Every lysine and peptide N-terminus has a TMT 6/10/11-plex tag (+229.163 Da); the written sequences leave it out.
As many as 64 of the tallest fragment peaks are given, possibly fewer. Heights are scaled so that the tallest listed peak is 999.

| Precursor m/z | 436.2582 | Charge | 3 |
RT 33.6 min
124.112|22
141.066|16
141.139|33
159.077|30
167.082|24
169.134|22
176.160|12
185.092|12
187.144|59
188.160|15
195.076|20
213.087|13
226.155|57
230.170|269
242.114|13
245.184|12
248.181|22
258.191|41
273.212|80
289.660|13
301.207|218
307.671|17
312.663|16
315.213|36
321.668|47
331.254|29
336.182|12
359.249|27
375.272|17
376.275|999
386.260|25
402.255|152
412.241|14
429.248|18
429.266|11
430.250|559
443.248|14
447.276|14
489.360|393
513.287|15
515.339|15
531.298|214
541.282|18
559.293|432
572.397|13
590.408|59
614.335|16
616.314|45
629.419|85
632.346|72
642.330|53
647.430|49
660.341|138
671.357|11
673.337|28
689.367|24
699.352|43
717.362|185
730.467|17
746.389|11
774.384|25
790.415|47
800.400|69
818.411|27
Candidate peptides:
#1 AEETGTLK, probability 99%
Modified residues: only the fixed ones
Monoisotopic mass: 1305.7546 Da
Precursor mass error: -1.4 ppm
Bonds covered: 7 of 7
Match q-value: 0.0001
Taxon: Drosophila melanogaster
Stretches of unproven order: none
Annotation: 141.066 [int TG-H2O], 159.077 [int TG], 230.170 [cleaved tag], 245.184 [y2²⁺], 273.212 [a1], 301.207 [b1], 315.213 [y4-H2O²⁺], 359.249 [y1-NH3], 376.275 [y1], 402.255 [a2], 412.241 [b2-H2O], 430.250 [b2], 489.360 [y2], 531.298 [a3], 541.282 [b3-H2O], 559.293 [b3], 572.397 [y3-H2O], 590.408 [y3], 629.419 [y4-H2O], 632.346 [a4], 642.330 [b4-H2O], 647.430 [y4], 660.341 [b4], 689.367 [a5], 699.352 [b5-H2O], 717.362 [b5], 730.467 [y5-H2O], 790.415 [a6], 800.400 [b6-H2O], 818.411 [b6]

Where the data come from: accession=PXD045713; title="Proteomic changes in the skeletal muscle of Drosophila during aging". Taxon: Drosophila melanogaster. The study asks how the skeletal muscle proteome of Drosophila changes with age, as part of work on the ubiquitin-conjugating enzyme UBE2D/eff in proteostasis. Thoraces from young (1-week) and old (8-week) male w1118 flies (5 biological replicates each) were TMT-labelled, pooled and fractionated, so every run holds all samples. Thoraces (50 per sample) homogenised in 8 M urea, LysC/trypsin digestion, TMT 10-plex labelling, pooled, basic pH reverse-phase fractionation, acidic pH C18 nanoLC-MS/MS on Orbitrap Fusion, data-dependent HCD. Sample conditions: run type: fraction series; strain: w1118; material: thorax (skeletal muscle), male; mixed conditions: age 1 week and 8 weeks; fraction: 6. Proteolytic enzyme: trypsin. MS instrument: Orbitrap Fusion | fragmentation: HCD.